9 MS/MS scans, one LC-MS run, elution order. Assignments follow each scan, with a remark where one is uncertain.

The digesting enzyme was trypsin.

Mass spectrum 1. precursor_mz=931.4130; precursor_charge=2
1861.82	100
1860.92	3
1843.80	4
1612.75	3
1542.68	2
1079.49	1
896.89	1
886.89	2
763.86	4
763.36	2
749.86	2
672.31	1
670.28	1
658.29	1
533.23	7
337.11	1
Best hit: AFTAGSHGTTFGGHPVSC(+57.02)A
Estimated confidence: probable, 90%
Peaks accounted for:
m/z 337.11: y3
m/z 533.23: y5
m/z 670.28: y6
m/z 1542.68: y16
m/z 672.31: b7
m/z 763.36: b16^2
m/z 1612.75: b17
m/z 886.89: b18^2
m/z 1861.82: precursor
m/z 763.86: b16^2 M+1

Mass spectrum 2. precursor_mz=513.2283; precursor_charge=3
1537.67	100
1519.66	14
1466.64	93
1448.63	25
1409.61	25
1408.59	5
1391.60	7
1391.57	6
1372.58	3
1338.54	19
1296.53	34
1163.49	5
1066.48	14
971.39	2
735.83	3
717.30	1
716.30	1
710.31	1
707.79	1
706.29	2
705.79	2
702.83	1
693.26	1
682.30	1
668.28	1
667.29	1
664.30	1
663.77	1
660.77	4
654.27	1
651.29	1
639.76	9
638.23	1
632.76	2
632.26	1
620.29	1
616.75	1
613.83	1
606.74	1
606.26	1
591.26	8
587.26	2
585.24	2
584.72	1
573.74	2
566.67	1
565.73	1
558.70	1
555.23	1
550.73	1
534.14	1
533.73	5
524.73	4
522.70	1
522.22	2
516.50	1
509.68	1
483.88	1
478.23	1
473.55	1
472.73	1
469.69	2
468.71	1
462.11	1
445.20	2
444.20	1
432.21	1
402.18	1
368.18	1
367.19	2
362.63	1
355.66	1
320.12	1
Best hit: AGIDDKYLEQYGK plus a calcium ion in place of two protons (+37.947 Da), site not determined
Estimated confidence: probable, 90%
Peaks accounted for:
m/z 469.69: y7^2
m/z 1066.48: y8
m/z 591.26: y9^2
m/z 1296.53: y10
m/z 1409.61: y11
m/z 1466.64: y12
m/z 522.22: b9^2
m/z 1391.57: b12
m/z 478.23: y4-NH3
m/z 524.73: y8-H2O^2
m/z 1163.49: y9-H2O
m/z 639.76: y10-H2O^2
m/z 1391.60: y11-H2O
m/z 1448.63: y12-H2O
m/z 1537.67: precursor

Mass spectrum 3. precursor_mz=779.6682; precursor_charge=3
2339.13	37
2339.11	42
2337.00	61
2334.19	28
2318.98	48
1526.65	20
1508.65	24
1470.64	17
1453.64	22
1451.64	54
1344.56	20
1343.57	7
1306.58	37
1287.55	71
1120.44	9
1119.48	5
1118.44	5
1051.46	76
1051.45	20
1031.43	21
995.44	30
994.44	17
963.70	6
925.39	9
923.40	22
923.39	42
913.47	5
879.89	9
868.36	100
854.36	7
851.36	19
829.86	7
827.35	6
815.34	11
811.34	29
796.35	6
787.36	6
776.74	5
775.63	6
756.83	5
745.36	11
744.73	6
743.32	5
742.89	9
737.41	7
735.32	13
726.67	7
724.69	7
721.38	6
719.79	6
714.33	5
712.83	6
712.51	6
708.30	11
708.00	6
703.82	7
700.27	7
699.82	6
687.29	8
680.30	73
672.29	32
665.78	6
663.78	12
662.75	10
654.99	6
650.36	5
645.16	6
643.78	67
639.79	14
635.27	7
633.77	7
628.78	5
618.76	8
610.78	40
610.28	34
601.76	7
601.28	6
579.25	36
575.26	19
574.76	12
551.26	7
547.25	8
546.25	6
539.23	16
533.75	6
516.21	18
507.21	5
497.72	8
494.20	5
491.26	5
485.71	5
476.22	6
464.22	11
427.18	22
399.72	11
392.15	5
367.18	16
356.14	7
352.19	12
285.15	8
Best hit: no confident match

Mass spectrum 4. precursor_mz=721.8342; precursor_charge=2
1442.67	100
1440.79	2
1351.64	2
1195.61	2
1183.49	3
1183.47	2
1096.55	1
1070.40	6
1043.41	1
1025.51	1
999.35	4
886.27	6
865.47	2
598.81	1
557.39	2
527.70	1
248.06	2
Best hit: SC(+57.02)VAC(+57.02)GNDIALIK with a sodium ion in place of a proton (+21.982 Da) (unlocalised)
Estimated confidence: probable, 90%
Peaks accounted for:
m/z 557.39: y5
m/z 865.47: y8
m/z 1025.51: y9
m/z 1096.55: y10
m/z 1195.61: y11
m/z 886.27: b8
m/z 999.35: b9
m/z 1070.40: b10
m/z 1183.49: b11
m/z 1442.67: precursor

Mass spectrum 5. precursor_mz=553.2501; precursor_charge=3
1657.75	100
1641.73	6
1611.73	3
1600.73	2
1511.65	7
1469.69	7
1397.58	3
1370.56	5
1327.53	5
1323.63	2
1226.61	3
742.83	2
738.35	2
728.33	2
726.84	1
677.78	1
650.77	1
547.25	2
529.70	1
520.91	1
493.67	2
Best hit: GMQDKQMEVLEAIK, carrying a calcium ion in place of two protons (+37.947 Da) at an undetermined site
Estimated confidence: uncertain, 40%
Alternatives: something else, uncertain, 60%
Peaks accounted for:
m/z 1226.61: y10
m/z 1469.69: y12
m/z 1600.73: y13
m/z 493.67: b8^2
m/z 1327.53: b11
m/z 1511.65: b13
m/z 1323.63: y11-H2O
m/z 726.84: y12-NH3^2
m/z 547.25: precursor-H2O^3
m/z 1657.75: precursor

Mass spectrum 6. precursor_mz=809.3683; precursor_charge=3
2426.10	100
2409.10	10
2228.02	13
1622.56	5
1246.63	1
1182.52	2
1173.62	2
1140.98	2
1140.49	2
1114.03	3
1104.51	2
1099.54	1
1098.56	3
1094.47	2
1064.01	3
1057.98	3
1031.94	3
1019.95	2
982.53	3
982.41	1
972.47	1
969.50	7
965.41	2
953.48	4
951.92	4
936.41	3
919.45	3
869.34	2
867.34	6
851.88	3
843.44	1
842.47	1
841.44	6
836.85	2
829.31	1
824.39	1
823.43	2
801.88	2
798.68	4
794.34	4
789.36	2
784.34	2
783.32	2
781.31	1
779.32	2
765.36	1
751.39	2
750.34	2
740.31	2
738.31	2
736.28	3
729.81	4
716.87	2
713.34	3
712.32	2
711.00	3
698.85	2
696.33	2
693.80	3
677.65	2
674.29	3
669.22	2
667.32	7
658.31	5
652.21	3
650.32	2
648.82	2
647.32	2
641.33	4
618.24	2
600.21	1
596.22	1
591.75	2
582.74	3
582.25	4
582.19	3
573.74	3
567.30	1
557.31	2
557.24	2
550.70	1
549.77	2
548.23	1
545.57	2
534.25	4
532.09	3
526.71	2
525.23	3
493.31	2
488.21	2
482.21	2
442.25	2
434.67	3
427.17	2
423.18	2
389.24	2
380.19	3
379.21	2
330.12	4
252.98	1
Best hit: AEIGDHDENISFEQSIDHLEK
Estimated confidence: uncertain, 60%
Alternatives: AEIGDHDENISFEQSVEHLEK, uncertain, 40%
The fragments do not clearly separate these candidates.
Peaks accounted for, taking the likeliest candidate:
m/z 389.24: y3
m/z 641.33: y5
m/z 841.44: y7
m/z 969.50: y8
m/z 549.77: y9^2
m/z 738.31: b7
m/z 867.34: b8
m/z 1094.47: b10
m/z 836.85: b15^2
m/z 1140.49: b20^2
m/z 823.43: y7-H2O
m/z 658.31: y11-NH3^2
m/z 1019.95: y17-NH3^2
m/z 1104.51: y19-H2O^2
m/z 582.25: b11-H2O^2
m/z 582.74: b11-NH3^2
m/z 784.34: b14-H2O^2
m/z 2426.10: precursor

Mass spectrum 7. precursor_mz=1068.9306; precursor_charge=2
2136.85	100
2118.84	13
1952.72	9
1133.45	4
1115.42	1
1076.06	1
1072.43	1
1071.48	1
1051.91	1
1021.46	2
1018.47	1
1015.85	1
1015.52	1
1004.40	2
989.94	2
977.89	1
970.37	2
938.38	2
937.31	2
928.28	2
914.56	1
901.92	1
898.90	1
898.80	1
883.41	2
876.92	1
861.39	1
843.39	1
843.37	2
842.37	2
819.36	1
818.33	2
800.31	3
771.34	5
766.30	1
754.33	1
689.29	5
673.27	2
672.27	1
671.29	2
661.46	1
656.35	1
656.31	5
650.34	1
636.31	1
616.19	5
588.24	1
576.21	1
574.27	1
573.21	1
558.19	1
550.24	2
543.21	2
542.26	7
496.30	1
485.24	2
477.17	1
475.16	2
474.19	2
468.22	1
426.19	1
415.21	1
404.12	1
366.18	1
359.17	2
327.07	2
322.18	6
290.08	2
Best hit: (+43.01)-AIMDNTEWC(+57.02)MADNGYFR
Estimated confidence: favoured, 70%
Alternatives: something else, outside chance, 30%
Peaks accounted for:
m/z 322.18: y2
m/z 485.24: y3
m/z 542.26: y4
m/z 656.31: y5
m/z 771.34: y6
m/z 842.37: y7
m/z 1133.45: y9
m/z 359.17: b3
m/z 474.19: b4
m/z 588.24: b5
m/z 689.29: b6
m/z 818.33: b7
m/z 1004.40: b8
m/z 468.22: y3-NH3
m/z 754.33: y6-NH3
m/z 1115.42: y9-H2O
m/z 766.30: y12-H2O^2
m/z 671.29: b6-H2O
m/z 672.27: b6-NH3
m/z 800.31: b7-H2O
m/z 2136.85: precursor

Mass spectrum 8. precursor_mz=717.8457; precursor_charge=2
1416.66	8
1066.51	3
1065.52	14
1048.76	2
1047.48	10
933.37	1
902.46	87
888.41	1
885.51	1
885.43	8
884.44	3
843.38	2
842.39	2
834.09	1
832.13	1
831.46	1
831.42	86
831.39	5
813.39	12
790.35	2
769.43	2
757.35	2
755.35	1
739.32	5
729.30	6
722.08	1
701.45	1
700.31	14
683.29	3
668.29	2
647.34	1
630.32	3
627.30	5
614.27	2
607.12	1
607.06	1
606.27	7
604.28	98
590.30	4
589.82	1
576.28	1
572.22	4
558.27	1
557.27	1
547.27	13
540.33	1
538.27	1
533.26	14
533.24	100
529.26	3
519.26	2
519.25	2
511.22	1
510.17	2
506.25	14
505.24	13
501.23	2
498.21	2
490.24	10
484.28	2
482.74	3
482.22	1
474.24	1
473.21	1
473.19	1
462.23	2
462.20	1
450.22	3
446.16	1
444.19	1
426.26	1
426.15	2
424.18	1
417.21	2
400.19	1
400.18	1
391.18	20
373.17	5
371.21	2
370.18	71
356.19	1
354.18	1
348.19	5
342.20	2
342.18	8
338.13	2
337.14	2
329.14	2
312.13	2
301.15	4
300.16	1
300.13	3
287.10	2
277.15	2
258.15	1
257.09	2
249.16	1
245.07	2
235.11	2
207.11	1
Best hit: C(+39.99)LLYAINGGVDEK
Estimated confidence: favoured, 70%
Alternatives: something else, outside chance, 30%
Peaks accounted for:
m/z 391.18: y3
m/z 490.24: y4
m/z 547.27: y5
m/z 902.46: y9
m/z 1065.52: y10
m/z 533.26: y10^2
m/z 589.82: y11^2
m/z 257.09: b2
m/z 370.18: b3
m/z 533.24: b4
m/z 604.28: b5
m/z 831.42: b7
m/z 888.41: b8
m/z 373.17: y3-H2O
m/z 473.21: y4-NH3
m/z 529.26: y5-H2O
m/z 700.31: y7-H2O
m/z 884.44: y9-H2O
m/z 885.43: y9-NH3
m/z 813.39: b7-H2O
m/z 342.18: a3
m/z 505.24: a4
m/z 576.28: a5
m/z 235.11: internal YA
m/z 329.14: internal GGVD
m/z 348.19: internal LYA
m/z 356.19: internal AING
m/z 462.23: internal YAIN

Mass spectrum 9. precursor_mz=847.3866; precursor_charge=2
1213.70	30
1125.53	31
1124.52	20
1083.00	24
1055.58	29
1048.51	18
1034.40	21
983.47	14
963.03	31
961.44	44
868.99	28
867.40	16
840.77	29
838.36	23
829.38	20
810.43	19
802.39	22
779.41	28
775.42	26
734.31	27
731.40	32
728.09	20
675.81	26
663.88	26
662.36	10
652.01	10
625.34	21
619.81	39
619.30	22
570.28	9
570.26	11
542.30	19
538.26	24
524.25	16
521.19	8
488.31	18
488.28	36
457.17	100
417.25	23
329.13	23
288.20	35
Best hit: C(+39.99)IAEIYDDATAAEIR
Estimated confidence: outside chance, 35%
Alternatives: something else, favoured, 65%
Peaks accounted for:
m/z 288.20: y2
m/z 417.25: y3
m/z 488.28: y4
m/z 731.40: y7
m/z 961.44: y9
m/z 1124.52: y10
m/z 619.30: y11^2
m/z 457.17: b4
m/z 570.26: b5
m/z 1034.40: b9
m/z 542.30: y5-NH3
m/z 829.38: y8-NH3